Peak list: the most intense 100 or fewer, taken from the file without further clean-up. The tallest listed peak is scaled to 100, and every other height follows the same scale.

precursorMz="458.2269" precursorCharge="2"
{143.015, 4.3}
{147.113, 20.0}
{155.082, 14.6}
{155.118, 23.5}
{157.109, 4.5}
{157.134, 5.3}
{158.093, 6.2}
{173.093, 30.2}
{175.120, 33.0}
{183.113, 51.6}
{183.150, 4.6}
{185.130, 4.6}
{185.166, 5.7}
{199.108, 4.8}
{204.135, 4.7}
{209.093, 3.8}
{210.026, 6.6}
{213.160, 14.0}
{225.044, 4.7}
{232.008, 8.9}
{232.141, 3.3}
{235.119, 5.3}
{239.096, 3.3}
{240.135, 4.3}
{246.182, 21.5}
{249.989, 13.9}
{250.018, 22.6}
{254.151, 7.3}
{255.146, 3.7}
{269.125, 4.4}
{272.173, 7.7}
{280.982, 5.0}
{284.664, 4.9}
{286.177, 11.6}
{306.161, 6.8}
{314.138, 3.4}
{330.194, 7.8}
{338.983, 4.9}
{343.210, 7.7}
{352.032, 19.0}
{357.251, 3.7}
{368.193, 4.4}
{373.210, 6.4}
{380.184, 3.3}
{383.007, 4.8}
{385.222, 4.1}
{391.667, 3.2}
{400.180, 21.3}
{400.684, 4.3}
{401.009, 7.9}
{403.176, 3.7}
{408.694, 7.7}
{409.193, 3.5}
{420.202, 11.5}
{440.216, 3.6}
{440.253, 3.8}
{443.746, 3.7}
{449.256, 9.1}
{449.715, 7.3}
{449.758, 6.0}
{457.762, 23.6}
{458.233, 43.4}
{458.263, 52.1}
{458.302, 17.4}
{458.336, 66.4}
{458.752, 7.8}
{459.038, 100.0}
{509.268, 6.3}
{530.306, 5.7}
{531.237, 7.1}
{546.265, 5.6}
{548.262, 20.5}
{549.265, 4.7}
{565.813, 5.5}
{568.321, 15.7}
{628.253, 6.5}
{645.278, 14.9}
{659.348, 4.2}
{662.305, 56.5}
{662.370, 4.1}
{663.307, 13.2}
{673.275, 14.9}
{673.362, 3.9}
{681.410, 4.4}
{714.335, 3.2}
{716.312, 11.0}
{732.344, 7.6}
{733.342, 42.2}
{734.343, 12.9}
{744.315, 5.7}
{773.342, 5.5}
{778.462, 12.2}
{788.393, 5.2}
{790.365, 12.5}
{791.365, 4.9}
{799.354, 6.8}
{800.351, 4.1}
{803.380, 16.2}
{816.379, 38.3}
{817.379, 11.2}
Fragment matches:
y1 +R	175.120
y2 +M	306.161
y3 +N	420.202
y4 +Q	548.262
y5 +N	662.305
y6 +A	733.342
y7 +G	790.365
b2 +(+26.02)-VG	183.113
b3 +A	254.151
b4 +N	368.193
y1-H2O	157.109
y1-NH3	158.093
y3-NH3	403.176
y4-NH3	531.237
y5-NH3	645.278
y6-NH3	716.312
y7-NH3	773.342
a2	155.118
precursor-NH3^2	449.715
y4 isotope	549.265
y5 isotope	663.307
y6 isotope	734.343
y7 isotope	791.365
Sequence: (+26.02)-VGANQNMR
Probability: 0.75

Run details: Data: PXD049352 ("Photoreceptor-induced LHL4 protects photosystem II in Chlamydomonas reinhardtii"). Taxonomy: Chlamydomonas reinhardtii. The protease used was trypsin. The measurements were made on Orbitrap Exploris 480.